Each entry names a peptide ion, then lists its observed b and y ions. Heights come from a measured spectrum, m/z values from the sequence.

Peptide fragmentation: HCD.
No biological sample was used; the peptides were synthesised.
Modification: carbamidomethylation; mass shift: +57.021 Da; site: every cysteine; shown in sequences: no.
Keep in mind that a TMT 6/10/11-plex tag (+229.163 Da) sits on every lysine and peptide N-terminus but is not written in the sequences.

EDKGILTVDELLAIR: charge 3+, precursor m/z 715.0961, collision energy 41
175.119	59.0 y1
288.203	6.0 y2
359.213	10.0 b1
359.240	4.0 y3
416.252	8.0 b3^2
444.763	26.0 b4^2
472.324	7.0 y4
474.240	36.0 b2
501.305	37.0 b5^2
557.847	28.0 b6^2
585.408	18.0 y5
608.371	19.0 b7^2
657.905	7.0 b8^2
714.451	38.0 y6
715.419	100.0 b9^2
779.940	45.0 b10^2
829.478	11.0 y7
831.498	2.0 b3
835.524	10.0 y13^2
836.482	12.0 b11^2
888.519	2.0 b4
893.038	4.0 y14^2
928.546	8.0 y8
985.085	3.0 b14^2
1001.603	2.0 b5
1029.594	11.0 y9
1114.687	1.0 b6
1142.678	10.0 y10
1255.762	2.0 y11
1312.783	4.0 y12
1314.803	1.0 b8

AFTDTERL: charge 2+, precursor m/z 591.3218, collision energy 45
132.102	9.0 y1
288.203	29.0 y2
301.207	62.0 b1
417.246	8.0 y3
448.276	36.0 b2
518.293	50.0 y4
549.323	21.0 b3
633.320	5.0 y5
664.350	100.0 b4
765.398	17.0 b5
881.436	4.0 y7

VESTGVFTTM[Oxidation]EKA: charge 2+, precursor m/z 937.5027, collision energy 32
329.239	100.0 b1
447.313	80.0 y2
458.281	100.0 b2
545.313	40.0 b3
576.355	40.0 y3
646.361	40.0 b4
703.382	60.0 b5
802.451	80.0 b6
892.979	40.0 b12^2
949.519	40.0 b7
1050.567	20.0 b8
1072.555	20.0 y7

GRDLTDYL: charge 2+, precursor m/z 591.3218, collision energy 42
132.102	6.0 y1
287.192	2.0 b1
295.165	6.0 y2
336.206	3.0 b4^2
386.729	7.0 b5^2
443.293	2.0 b2
444.243	100.0 b6^2
525.775	3.0 b7^2
558.320	4.0 b3
772.451	2.0 b5
887.478	8.0 b6

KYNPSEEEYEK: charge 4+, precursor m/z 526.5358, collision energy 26
334.694	20.0 y3^2
375.749	19.0 b2^2
376.276	64.0 y1
432.771	79.0 b3^2
505.318	81.0 y2
524.813	44.0 b5^2
589.335	64.0 b6^2
653.856	50.0 b7^2
668.382	66.0 y3
718.377	100.0 b8^2
797.424	16.0 y4
799.909	9.0 b9^2
926.467	10.0 y5
1055.509	5.0 y6

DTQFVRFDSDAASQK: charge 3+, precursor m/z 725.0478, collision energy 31
345.197	14.3 b1
376.276	14.3 y1
591.366	14.3 y3
619.822	71.4 b8^2
720.852	100.0 b10^2
733.441	57.1 y5
935.500	14.3 y7

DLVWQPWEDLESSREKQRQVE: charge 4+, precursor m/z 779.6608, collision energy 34
148.060	1.0 y1
345.197	12.0 b1
458.281	31.0 b2
492.609	3.0 y10^3
508.806	1.0 y6^2
557.350	100.0 b3
573.327	13.0 y7^2
611.660	2.0 y13^3
654.674	2.0 y14^3
659.347	1.0 y5
694.894	2.0 y9^2
716.701	2.0 y15^3
738.410	7.0 y10^2
743.429	33.0 b4
749.052	31.0 y16^3
802.931	4.0 y11^2
859.473	19.0 y12^2
871.488	22.0 b5
916.987	16.0 y13^2
981.508	19.0 y14^2
1016.605	1.0 y6
1074.548	12.0 y15^2
1123.074	50.0 y16^2
1187.103	1.0 y17^2

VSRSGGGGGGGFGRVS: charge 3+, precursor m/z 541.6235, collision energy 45
106.050	7.0 y1
205.118	13.0 y2
283.158	7.0 y5^2
286.690	21.0 b3^2
311.669	3.0 y6^2
329.239	30.0 b1
330.206	2.0 b4^2
358.716	2.0 b5^2
361.219	3.0 y3
387.227	3.0 b6^2
416.271	18.0 b2
418.241	44.0 y4
444.248	3.0 b8^2
472.759	9.0 b9^2
501.270	26.0 b10^2
529.781	100.0 b11^2
565.309	15.0 y5
603.315	33.0 b12^2
604.300	9.0 y14^2
622.331	20.0 y6
631.826	41.0 b13^2
647.816	12.0 y15^2
679.352	23.0 y7
736.374	17.0 y8
793.395	15.0 y9
850.417	12.0 y10
907.438	12.0 y11
964.460	16.0 y12
1051.492	20.0 y13
1058.554	10.0 b11

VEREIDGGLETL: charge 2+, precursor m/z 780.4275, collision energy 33
132.102	7.0 y1
233.150	23.0 y2
329.239	5.0 b1
362.192	2.0 y3
458.281	4.0 b2
486.272	100.0 b6^2
514.782	2.0 b7^2
543.293	11.0 b8^2
589.319	3.0 y6
599.835	23.0 b9^2
614.382	1.0 b3
664.356	100.0 b10^2
714.880	47.0 b11^2
743.425	2.0 b4
817.430	2.0 y8
856.509	2.0 b5
971.536	12.0 b6
1085.579	5.0 b8
1102.574	4.0 y10
1198.663	7.0 b9
1231.616	2.0 y11
1327.706	11.0 b10

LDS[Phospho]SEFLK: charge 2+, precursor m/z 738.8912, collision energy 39
343.254	41.0 b1
376.276	100.0 y1
458.281	71.0 b2
489.360	23.0 y2
636.428	34.0 y3
852.503	18.0 y5

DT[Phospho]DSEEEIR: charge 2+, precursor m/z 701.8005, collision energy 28
175.119	41.0 y1
288.203	100.0 y2
345.197	41.0 b1
417.246	20.0 y3
526.211	48.0 b2
546.288	22.0 y4
641.238	57.0 b3
675.331	6.0 y5
728.270	4.0 b4
762.363	63.0 y6
857.313	11.0 b5
877.390	80.0 y7
986.355	13.0 b6
1058.404	7.0 y8
1115.398	47.0 b7
1228.482	12.0 b8

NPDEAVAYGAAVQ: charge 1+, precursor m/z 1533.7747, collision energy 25
246.145	2.0 y2
344.213	22.0 b1
441.266	2.0 b2
556.293	32.0 b3
608.304	2.0 y6
679.341	4.0 y7
685.335	20.0 b4
756.373	28.0 b5
855.441	80.0 b6
926.478	78.0 b7
1089.541	75.0 b8
1146.563	25.0 b9
1190.569	20.0 y12
1217.600	57.0 b10
1288.637	63.0 b11
1387.706	100.0 b12

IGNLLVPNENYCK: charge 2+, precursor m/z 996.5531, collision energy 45
343.254	22.0 b1
376.276	13.0 y1
400.276	25.0 b2
514.319	100.0 b3
536.306	11.0 y2
627.403	48.0 b4
699.370	5.0 y3
740.487	20.0 b5
813.413	2.0 y4
839.555	3.0 b6
1153.551	2.0 y7

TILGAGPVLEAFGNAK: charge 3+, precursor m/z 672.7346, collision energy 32
281.182	2.0 y3^2
376.276	47.0 y1
383.226	6.0 y5^2
418.745	2.0 y6^2
444.302	5.0 b2
447.313	31.0 y2
557.386	11.0 b3
561.356	36.0 y3
614.407	12.0 b4
618.377	100.0 y4
685.445	34.0 b5
742.466	90.0 b6
765.446	62.0 y5
836.483	33.0 y6
938.587	84.0 b8
965.525	21.0 y7
1051.671	13.0 b9
1078.609	7.0 y8
1180.714	12.0 b10
1251.751	13.0 b11